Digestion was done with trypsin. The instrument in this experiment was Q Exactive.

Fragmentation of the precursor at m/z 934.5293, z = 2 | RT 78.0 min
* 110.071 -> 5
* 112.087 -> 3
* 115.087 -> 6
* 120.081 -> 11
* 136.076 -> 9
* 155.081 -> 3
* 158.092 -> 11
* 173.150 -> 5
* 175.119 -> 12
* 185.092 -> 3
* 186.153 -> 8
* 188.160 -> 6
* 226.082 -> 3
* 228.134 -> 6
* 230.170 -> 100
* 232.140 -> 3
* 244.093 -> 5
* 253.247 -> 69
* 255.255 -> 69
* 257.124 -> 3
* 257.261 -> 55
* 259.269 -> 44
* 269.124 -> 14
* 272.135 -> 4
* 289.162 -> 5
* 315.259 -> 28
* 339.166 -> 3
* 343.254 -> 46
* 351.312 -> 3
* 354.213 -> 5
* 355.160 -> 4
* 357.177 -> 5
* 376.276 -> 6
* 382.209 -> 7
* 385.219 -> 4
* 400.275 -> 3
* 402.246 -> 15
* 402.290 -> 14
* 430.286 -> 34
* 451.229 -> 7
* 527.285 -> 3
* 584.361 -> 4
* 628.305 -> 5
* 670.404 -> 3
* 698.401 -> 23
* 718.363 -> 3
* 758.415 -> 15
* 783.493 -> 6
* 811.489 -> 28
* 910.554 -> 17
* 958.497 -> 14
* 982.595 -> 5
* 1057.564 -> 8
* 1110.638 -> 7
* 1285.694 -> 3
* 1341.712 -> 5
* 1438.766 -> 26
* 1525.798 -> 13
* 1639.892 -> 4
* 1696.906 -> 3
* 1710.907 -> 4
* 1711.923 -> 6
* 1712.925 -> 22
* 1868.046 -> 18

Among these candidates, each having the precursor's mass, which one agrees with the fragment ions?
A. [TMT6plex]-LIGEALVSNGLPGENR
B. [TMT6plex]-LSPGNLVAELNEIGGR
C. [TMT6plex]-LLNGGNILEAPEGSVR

B, i.e. [TMT6plex]-LSPGNLVAELNEIGGR. Counting the matched b and y ions gives 4 for A, 17 for B and 3 for C.

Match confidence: firm, 99%
Ion assignments:
m/z 112.09: imm. R-NH3
m/z 158.09: y1-NH3
m/z 175.12: y1
m/z 228.13: internal-IGG
m/z 230.17: intact tag
m/z 232.14: y2
m/z 269.12: internal-PGN
m/z 272.14: y3-NH3
m/z 289.16: y3
m/z 315.26: a1
m/z 339.17: internal-ELN-H2O
m/z 343.25: b1
m/z 357.18: internal-ELN
m/z 382.21: internal-PGNL
m/z 385.22: y4-NH3
m/z 402.25: y4
m/z 402.29: a2
m/z 430.29: b2
m/z 584.36: b4
m/z 628.31: y6-NH3
m/z 670.40: a5
m/z 698.40: b5
m/z 758.42: y7
m/z 783.49: a6
m/z 811.49: b6
m/z 910.55: b7
m/z 958.50: y9
m/z 1057.56: y10
m/z 1110.64: b9
m/z 1341.71: y13
m/z 1438.77: y14
m/z 1525.80: y15
m/z 1868.05: p